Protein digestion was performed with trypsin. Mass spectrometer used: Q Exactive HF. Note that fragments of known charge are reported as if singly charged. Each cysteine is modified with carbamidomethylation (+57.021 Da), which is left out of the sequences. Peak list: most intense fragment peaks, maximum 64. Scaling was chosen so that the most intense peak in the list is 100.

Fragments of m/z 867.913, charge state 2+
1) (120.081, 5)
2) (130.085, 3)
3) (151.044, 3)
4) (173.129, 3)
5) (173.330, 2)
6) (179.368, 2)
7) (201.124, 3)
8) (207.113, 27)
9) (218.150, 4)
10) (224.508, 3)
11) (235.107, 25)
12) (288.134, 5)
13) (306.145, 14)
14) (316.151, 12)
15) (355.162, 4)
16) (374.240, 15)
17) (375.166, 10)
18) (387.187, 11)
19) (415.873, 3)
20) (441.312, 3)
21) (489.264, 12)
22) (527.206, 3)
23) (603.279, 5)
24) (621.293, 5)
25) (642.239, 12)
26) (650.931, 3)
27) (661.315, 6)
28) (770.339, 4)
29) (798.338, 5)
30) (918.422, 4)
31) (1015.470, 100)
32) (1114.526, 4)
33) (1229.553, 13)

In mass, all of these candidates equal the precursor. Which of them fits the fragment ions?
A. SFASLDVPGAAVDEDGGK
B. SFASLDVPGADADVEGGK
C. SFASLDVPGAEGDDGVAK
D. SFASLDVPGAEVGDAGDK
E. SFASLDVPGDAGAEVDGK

C; SFASLDVPGAEGDDGVAK.

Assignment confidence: 99%
Assigned peaks: 120.08 -> imm. F; 130.09 -> y1-NH3+; 201.12 -> y2-NH3+; 207.11 -> a2+; 218.15 -> y2+; 235.11 -> b2+; 288.13 -> b3-H2O+; 306.15 -> b3+; 316.15 -> internal SLD; 355.16 -> internal PGAE; 374.24 -> y4+; 375.17 -> b4-H2O+; 387.19 -> internal ASLD; 489.26 -> y5+; 527.21 -> internal PGAEGD; 603.28 -> b6-H2O+; 621.29 -> b6+; 661.32 -> y7+; 918.42 -> y10+; 1015.47 -> y11+; 1229.55 -> y13+